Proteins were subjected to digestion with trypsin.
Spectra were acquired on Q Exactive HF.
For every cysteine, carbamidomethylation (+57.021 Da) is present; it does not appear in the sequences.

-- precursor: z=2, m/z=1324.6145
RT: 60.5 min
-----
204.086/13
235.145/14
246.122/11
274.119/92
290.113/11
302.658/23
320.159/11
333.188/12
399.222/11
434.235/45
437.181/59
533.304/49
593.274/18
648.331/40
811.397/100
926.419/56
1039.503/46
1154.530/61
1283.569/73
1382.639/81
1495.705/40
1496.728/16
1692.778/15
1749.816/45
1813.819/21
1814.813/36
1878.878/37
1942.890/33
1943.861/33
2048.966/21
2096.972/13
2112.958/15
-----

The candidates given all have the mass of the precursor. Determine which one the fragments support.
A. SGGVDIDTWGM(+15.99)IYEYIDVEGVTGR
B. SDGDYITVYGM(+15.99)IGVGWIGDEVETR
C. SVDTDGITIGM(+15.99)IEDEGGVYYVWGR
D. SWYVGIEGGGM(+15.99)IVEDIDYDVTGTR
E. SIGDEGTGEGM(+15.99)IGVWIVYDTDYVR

SWYVGIEGGGM(+15.99)IVEDIDYDVTGTR, candidate D.

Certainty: firm
Explained peaks:
246.12 a2
274.12 b2
320.16 internal-YVG
333.19 y3
399.22 internal-VGIE
434.24 y4
437.18 b3
533.30 y5
593.27 b5
648.33 y6
811.40 y7
926.42 y8
1039.50 y9
1154.53 y10
1283.57 y11
1382.64 y12
1495.71 y13
1749.82 y17-64
1813.82 y17
1814.81 y17 isotope
1878.88 y18-64
1942.89 y18
2048.97 y20-64
2112.96 y20